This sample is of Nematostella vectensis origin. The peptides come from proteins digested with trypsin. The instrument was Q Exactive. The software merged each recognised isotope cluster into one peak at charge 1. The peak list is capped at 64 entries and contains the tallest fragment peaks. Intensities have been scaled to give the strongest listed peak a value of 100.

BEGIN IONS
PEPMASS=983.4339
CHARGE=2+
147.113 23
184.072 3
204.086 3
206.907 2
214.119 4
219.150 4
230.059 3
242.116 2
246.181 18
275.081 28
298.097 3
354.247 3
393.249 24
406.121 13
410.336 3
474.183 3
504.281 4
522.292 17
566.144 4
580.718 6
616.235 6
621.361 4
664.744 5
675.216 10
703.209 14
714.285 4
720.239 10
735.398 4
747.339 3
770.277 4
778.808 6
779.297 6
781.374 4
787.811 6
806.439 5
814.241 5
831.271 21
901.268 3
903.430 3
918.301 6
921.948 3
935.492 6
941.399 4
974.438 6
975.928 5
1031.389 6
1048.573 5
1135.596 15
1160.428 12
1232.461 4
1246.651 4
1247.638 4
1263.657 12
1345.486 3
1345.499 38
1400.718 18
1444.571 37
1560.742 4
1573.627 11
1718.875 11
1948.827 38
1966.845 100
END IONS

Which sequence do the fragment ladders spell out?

The uncharged mass of the precursor at m/z 983.4339 (2+) is 1964.853 Da.

Start at 19.018 (water plus a proton) and follow the y series from the C-terminus:
y1 147.113: +128.095 = K
y2 246.181: +99.068 = V
y3 393.249: +147.068 = F
y4 522.292: +129.043 = E
y5 621.361: +99.069 = V
y6 735.398: +114.037 = N
y7 806.439: +71.041 = A
y8 935.492: +129.053 = E
y9 1048.573: +113.081 = L/I
y10 1135.596: +87.023 = S
y11 1263.657: +128.061 = Q
y12 1400.718: +137.061 = H
y13 1560.742: +160.024 = C(+57.02)
Subtract the last y ion from the whole peptide (MH+): 405.12 = a stretch that the mass alone does not identify

Series: b; read from: N-terminus; start: a proton (1.007):
b2 275.081: +274.074 = maybe C(+57.02) + N; order not shown
b3 406.121: +131.040 = M
b5 703.209: +297.088 = maybe C(+57.02) + H; order not shown
b6 831.271: +128.062 = Q
b7 918.301: +87.030 = S
b8 1031.389: +113.088 = L/I
b9 1160.428: +129.039 = E
b11 1345.499: +185.071 = maybe A + N, or G + Q; order not shown
b12 1444.571: +99.072 = V
b13 1573.627: +129.056 = E
Beyond the last b ion, up to the whole peptide (MH+, less water): 374.22 = a stretch that the mass alone does not identify

Putting the steps together: [gap 274.074]MC(cam)HQSLEANVEFVK. This is not a full sequence. I and L are not distinguished.

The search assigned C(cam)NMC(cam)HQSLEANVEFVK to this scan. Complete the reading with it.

- C(cam)N: calculated 274.074, observed 274.074
The whole peptide comes to 1964.854 Da, against 1964.853 measured.

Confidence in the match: 99%
Fragment annotation:
147.113: y1
214.119: int(NV)
246.181: y2
275.081: b2
298.097: int(C(cam)H)
393.249: y3
406.121: b3
504.281: y4-H2O
522.292: y4
580.718: b9^2+
616.235: b10^2+
621.361: y5
664.744: b11-NH3^2+
675.216: a5
703.209: b5
714.285: b12-NH3^2+
735.398: y6
778.808: b13-NH3^2+
806.439: y7
814.241: b6-NH3
831.271: b6
901.268: b7-NH3
918.301: b7
935.492: y8
974.438: parent-H2O^2+
1031.389: b8
1048.573: y9
1135.596: y10
1160.428: b9
1263.657: y11
1345.499: b11
1400.718: y12
1444.571: b12
1560.742: y13
1573.627: b13